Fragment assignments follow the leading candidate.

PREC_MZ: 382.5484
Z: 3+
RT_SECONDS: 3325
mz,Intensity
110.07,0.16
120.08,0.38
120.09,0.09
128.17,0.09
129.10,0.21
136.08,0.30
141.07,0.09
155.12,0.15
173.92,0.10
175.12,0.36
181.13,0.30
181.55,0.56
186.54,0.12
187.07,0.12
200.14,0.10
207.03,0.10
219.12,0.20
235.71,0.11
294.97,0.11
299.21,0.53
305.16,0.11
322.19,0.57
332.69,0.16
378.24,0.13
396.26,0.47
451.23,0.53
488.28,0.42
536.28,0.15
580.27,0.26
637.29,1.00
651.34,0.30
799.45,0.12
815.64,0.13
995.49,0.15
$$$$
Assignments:
| m/z | ion |
|---|---|
| 120.08 | Imm-F |
| 175.12 | y1+ |
| 187.07 | GE internal |
| 299.21 | b3+ |
| 305.16 | y2-NH3+ |
| 322.19 | y2+ |
| 396.26 | b4+ |
| 451.23 | y3+ |
| 580.27 | y4+ |
| 637.29 | y5+ |
Candidate sequences:
1. KVAPLGEEFR (confidence 99%)
Formula: C52H84N14O15
Monoisotopic mass: 1144.6241 Da
Precursor error: -0.6 ppm
Bonds covered: 7 of 9
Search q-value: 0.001
Organism: Bos taurus
Neutral mass: 1144.623 Da
Specificity: one end was not made by the enzyme
Stretches of unproven order: K1-A3

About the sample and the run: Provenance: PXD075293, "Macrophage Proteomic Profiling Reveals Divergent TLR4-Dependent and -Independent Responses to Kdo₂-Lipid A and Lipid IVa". The sample derives from Mus musculus. Immortalized mouse bone-marrow-derived macrophages were stimulated with hexa-acylated Kdo2-lipid A or tetra-acylated lipid IVa extracellularly, by transfection, or by Pam3CSK4 priming followed by transfection (non-canonical inflammasome stimulation), and profiled by label-free proteomics. These runs are a pilot comparing acyloxyacyl hydrolase (AOAH) knockout and wild-type macrophages under double stimulation with Kdo2-lipid A. Sample conditions: strain: immortalized bone-marrow-derived macrophages (iBMDM); material: cells; genotype: AOAH knockout; treatment: Pam3CSK4 priming then transfected Kdo2-lipid A (double stimulation); time: 6 h priming then 24 h transfection. enzyme=trypsin. The fragmentation method was HCD, and the measurements were made on LTQ Orbitrap Elite.